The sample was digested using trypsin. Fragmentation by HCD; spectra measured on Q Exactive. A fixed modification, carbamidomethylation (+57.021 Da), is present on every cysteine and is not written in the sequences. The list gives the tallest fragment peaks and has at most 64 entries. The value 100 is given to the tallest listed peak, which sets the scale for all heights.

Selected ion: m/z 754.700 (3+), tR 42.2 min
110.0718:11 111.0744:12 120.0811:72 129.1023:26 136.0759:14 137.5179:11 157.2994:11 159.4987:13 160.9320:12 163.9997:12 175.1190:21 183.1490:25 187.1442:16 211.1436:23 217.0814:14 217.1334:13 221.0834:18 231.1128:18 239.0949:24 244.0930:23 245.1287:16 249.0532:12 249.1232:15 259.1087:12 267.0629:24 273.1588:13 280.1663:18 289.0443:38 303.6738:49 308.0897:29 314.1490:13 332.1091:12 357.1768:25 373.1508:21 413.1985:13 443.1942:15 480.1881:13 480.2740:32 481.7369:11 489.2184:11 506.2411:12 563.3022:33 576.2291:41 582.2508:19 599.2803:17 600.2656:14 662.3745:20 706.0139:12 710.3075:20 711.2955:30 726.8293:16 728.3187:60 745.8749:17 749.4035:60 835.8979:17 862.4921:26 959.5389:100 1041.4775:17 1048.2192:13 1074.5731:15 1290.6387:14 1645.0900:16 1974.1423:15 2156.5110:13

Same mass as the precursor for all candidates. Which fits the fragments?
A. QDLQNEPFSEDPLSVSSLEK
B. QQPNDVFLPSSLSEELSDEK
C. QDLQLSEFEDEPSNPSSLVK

The answer is A, QDLQNEPFSEDPLSVSSLEK. Totals of matched b and y ions: 12 for A, 0 for B and 2 for C.

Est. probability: 99%
Interpreted peaks: 959.5389 [y9], 120.0811 [F immonium], 749.4035 [y7], 728.3187 [b6], 576.2291 [int. PFSED], 563.3022 [y5], 480.2740 [y9++], 711.2955 [b6-NH3], 129.1023 [y1-H2O], 862.4921 [y8], 183.1490 [int. PL-CO], 357.1768 [b3], 211.1436 [int. PL], 244.0930 [b2], 710.3075 [b6-H2O], 662.3745 [y6], 582.2508 [b5-NH3], 599.2803 [b5], 1041.4775 [b9-H2O], 245.1287 [int. PF], 1074.5731 [y10], 217.0814 [int. SE], 1290.6387 [y12], 217.1334 [int. PF-CO], 332.1091 [int. SED]